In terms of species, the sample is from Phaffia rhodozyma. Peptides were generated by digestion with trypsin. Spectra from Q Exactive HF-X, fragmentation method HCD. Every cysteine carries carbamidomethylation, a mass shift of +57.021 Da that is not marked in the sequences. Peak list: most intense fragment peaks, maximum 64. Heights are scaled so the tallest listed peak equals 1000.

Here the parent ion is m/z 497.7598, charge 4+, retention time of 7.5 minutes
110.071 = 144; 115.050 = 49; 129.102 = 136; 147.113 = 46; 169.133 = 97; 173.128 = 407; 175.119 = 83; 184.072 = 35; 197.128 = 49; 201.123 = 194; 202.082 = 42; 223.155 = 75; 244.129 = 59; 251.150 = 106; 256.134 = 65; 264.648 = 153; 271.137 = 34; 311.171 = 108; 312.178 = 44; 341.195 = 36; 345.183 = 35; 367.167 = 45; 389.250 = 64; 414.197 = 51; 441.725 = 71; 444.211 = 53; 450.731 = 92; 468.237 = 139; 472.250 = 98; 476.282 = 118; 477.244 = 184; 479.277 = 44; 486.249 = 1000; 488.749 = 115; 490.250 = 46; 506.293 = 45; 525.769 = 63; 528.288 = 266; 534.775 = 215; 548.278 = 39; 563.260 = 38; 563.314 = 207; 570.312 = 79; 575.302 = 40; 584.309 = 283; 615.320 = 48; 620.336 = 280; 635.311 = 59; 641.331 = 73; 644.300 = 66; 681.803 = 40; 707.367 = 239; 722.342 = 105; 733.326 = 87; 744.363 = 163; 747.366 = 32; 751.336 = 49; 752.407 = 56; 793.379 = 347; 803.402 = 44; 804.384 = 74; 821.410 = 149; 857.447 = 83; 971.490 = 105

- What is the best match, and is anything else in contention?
  KRQDPSSTAPVNSGSSK[+114.0429]K
How sure: 0.95

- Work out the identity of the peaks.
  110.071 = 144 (?); 115.050 = 49 (?); 129.102 = 136 (y1-H2O); 147.113 = 46 (y1); 169.133 = 97 (PV-CO internal); 173.128 = 407 (?); 175.119 = 83 (?); 184.072 = 35 (NS-H2O internal); 197.128 = 49 (PV internal); 201.123 = 194 (?); 202.082 = 42 (NS internal); 223.155 = 75 (?); 244.129 = 59 (?); 251.150 = 106 (?); 256.134 = 65 (b4-NH3 2+); 264.648 = 153 (b4 2+); 271.137 = 34 (?); 311.171 = 108 (PVN internal); 312.178 = 44 (?); 341.195 = 36 (?); 345.183 = 35 (y6-H2O 2+); 367.167 = 45 (?); 389.250 = 64 (y2); 414.197 = 51 (?); 441.725 = 71 (b8-H2O 2+); 444.211 = 53 (PSSTA internal); 450.731 = 92 (b8 2+); 468.237 = 139 (?); 472.250 = 98 (?); 476.282 = 118 (y3); 477.244 = 184 (b9-H2O 2+); 479.277 = 44 (?); 486.249 = 1000 (b9 2+); 488.749 = 115 (?); 490.250 = 46 (?); 506.293 = 45 (?); 525.769 = 63 (b10-H2O 2+); 528.288 = 266 (b4); 534.775 = 215 (b10 2+); 548.278 = 39 (?); 563.260 = 38 (?); 563.314 = 207 (y4); 570.312 = 79 (?); 575.302 = 40 (b11-H2O 2+); 584.309 = 283 (b11 2+); 615.320 = 48 (?); 620.336 = 280 (y5); 635.311 = 59 (?); 641.331 = 73 (b12 2+); 644.300 = 66 (?); 681.803 = 40 (?); 707.367 = 239 (y6); 722.342 = 105 (?); 733.326 = 87 (?); 744.363 = 163 (?); 747.366 = 32 (?); 751.336 = 49 (?); 752.407 = 56 (?); 793.379 = 347 (?); 803.402 = 44 (y7-H2O); 804.384 = 74 (y7-NH3); 821.410 = 149 (y7); 857.447 = 83 (?); 971.490 = 105 (b9)

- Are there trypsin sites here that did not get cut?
  Yes: after K1 and R2 (2 in all).

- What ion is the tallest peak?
  Ion: b9 2+. m/z: 486.249. Corresponds to the first 9 residues (KRQDPSSTA), charge 2+.

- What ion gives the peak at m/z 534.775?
  You are looking at b10 2+ at m/z 534.775, which corresponds to the first 10 residues (KRQDPSSTAP), charge 2+.